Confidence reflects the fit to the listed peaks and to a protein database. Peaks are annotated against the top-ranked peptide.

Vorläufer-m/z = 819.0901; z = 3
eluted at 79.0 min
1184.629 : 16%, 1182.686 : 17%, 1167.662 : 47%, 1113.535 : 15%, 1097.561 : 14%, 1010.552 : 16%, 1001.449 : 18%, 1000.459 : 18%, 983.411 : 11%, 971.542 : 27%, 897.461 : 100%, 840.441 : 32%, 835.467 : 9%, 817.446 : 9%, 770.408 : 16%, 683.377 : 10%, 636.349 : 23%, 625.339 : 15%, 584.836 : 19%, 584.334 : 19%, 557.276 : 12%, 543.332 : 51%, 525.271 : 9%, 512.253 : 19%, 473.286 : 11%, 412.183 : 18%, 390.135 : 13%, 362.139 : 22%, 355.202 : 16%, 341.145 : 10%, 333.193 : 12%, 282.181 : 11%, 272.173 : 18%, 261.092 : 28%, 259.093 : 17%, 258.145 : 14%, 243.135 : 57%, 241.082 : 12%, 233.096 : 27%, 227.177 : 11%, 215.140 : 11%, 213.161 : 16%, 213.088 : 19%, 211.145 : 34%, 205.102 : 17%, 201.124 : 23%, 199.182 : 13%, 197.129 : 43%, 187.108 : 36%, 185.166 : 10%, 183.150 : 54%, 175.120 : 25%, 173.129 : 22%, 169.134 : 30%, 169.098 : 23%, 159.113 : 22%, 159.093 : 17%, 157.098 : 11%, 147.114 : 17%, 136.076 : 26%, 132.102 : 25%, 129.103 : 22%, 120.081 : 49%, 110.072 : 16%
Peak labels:
175.12	y(1) +R
473.29	y(4) +AIN
636.35	y(5) +Y
840.44	y(7) +GF
897.46	y(8) +G
1010.55	y(9) +I
201.12	b(2) +IS
770.41	b(7)
173.13	a(2)
258.15	internal-SIG
683.38	internal-PDPIFL
120.08	imm. F
136.08	imm. Y
Interpretation: ISPDPIFLTSEASSIGGFYAINR
Confidence: 90%
Precursor mass error: +2.2 ppm
Explained intensity: 26%
Cleavages seen: 8 of 22
Observed mass: 2454.248 Da
Residues the ladder does not order: I1-S2, P3-F7, L8-S14, G17-F18, A20-N22

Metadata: Proteolytic enzyme: trypsin. Spectra were acquired by HCD fragmentation.